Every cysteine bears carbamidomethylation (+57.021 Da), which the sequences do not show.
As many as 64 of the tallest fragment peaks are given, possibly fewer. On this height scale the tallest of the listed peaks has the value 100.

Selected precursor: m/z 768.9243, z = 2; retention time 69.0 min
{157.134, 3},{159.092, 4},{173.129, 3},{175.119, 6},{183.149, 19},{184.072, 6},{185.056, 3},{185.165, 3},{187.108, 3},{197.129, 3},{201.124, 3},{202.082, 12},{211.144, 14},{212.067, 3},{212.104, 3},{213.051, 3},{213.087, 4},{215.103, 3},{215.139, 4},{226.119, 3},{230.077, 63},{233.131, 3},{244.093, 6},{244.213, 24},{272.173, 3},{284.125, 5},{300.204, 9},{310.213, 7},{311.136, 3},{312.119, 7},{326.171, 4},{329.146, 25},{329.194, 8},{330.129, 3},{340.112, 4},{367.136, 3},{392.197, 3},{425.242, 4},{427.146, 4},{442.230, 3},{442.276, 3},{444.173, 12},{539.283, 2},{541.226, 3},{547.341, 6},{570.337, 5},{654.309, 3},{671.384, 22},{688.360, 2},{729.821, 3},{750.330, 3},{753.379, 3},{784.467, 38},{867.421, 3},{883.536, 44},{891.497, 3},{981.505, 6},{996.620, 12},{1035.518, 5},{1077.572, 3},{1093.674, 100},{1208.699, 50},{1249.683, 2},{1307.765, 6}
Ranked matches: {"NDVDPIVITQLGPR": "almost certain, 99%"}
Modified residues: none; Theoretical neutral mass: 1535.8308 Da; Share of listed intensity explained: 81%; Cleavages seen: 12 of 13; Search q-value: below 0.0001; Protein match: DNA-directed RNA polymerase II subunit, putative (EHI_178010, C4M554); Protein positions: 126-139; Organism: Entamoeba histolytica; Observed mass: 1535.834 Da; Residues whose order the peaks leave open: N1-D2
What each peak is: 175.119 [y1], 183.149 [int. PI-CO], 187.108 [int. DV-CO], 197.129 [int. IT-H2O], 202.082 [a2], 211.144 [int. PI], 212.067 [b2-H2O], 213.051 [b2-NH3], 213.087 [int. DP], 215.103 [int. DV], 215.139 [int. IT], 230.077 [b2], 272.173 [y2], 310.213 [int. PIV], 311.136 [b3-H2O], 312.119 [b3-NH3], 326.171 [int. DPI], 329.146 [b3], 329.194 [y3], 330.129 [int. DVD], 425.242 [int. VDPI], 427.146 [b4-NH3], 442.276 [y4], 444.173 [b4], 541.226 [b5], 547.341 [y10^2], 570.337 [y5], 654.309 [b6], 671.384 [y6], 753.379 [b7], 784.467 [y7], 883.536 [y8], 996.620 [y9], 1093.674 [y10], 1208.699 [y11], 1307.765 [y12]

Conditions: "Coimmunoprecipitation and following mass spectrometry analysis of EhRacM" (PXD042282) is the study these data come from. The sample is from Entamoeba histolytica HM-1:IMSS. Experimental condition: strain: HM-1:IMSS; material: trophozoites; genotype: HA-EhRacM overexpression; treatment: DSP crosslinking; medium: BIS medium; extract: anti-HA co-immunoprecipitation eluate. Protease for the digest: trypsin. Mass spectrometer: Orbitrap Fusion Lumos.